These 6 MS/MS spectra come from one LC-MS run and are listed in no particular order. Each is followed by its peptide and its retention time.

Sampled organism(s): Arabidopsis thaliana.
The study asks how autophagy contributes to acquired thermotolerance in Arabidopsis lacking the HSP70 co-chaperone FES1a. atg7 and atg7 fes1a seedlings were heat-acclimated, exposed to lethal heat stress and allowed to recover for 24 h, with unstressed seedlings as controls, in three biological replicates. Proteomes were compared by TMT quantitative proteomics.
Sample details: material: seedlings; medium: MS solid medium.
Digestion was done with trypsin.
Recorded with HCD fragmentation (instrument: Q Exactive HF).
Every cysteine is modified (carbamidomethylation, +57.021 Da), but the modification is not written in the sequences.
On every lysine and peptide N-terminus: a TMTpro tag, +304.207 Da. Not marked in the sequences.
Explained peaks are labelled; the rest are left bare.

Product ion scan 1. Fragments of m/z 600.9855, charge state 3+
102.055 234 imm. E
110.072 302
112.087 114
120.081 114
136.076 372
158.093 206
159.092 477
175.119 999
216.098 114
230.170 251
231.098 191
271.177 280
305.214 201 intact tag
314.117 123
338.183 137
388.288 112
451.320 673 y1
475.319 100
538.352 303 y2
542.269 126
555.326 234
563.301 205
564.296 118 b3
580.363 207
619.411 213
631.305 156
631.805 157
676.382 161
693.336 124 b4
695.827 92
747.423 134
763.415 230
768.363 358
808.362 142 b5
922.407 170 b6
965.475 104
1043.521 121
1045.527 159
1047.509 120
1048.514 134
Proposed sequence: DGSEDNLDLSK (almost certain, 99%)
Recorded at 50.8 min

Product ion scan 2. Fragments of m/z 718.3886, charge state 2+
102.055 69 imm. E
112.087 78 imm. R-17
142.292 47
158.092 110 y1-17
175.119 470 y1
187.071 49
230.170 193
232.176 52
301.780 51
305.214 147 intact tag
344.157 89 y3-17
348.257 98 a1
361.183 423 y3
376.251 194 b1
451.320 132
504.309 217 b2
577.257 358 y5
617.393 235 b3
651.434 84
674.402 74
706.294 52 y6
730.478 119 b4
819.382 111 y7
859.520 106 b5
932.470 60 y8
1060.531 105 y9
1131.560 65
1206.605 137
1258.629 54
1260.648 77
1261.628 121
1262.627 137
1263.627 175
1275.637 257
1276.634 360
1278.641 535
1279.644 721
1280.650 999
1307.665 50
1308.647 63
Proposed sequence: AQILESEGER (almost certain, 99%)
Recorded at 44.4 min

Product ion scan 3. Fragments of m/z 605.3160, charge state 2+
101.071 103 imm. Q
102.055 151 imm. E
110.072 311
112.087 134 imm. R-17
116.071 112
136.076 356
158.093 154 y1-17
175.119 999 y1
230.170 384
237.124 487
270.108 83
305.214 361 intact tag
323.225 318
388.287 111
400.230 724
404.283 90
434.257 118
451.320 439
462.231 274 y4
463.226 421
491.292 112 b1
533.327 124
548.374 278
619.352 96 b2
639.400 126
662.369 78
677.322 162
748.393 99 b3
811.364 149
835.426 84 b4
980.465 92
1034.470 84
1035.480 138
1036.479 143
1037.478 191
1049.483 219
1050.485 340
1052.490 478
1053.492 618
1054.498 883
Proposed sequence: WQESAER (almost certain, 99%)
Recorded at 32.4 min

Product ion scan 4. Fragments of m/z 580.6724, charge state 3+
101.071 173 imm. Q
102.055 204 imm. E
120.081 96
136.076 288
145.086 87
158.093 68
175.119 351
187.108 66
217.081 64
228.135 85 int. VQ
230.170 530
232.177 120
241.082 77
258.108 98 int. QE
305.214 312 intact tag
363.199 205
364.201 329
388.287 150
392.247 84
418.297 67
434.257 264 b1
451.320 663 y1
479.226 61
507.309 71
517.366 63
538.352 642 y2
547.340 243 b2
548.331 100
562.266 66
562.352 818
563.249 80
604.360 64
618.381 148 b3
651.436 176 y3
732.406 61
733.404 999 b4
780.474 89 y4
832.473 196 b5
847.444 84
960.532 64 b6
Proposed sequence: EIADVQEISK (almost certain, 99%)
Recorded at 58.8 min

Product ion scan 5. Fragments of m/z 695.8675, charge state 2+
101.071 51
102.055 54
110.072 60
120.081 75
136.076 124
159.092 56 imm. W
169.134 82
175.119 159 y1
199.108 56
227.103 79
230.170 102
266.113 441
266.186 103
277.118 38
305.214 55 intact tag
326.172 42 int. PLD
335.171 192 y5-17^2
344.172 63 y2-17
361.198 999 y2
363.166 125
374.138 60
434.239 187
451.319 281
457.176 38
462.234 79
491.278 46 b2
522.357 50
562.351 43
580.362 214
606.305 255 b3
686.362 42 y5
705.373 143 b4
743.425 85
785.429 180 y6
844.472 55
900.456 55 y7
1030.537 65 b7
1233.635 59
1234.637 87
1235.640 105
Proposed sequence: ADDVPLDWR (almost certain, 99%)
Recorded at 67.5 min

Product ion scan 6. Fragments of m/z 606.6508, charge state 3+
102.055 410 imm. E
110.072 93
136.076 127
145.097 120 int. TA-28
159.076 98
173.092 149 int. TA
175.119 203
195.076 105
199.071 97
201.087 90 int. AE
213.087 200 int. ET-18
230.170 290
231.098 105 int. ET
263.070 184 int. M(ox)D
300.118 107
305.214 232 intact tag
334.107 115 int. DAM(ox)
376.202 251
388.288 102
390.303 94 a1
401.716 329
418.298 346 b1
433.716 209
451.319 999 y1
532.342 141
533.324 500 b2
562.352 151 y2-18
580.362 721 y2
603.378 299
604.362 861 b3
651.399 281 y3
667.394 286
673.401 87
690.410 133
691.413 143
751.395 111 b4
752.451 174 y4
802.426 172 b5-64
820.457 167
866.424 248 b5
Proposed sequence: LDAM(ox)DAETAEK (almost certain, 99%)
Recorded at 44.7 min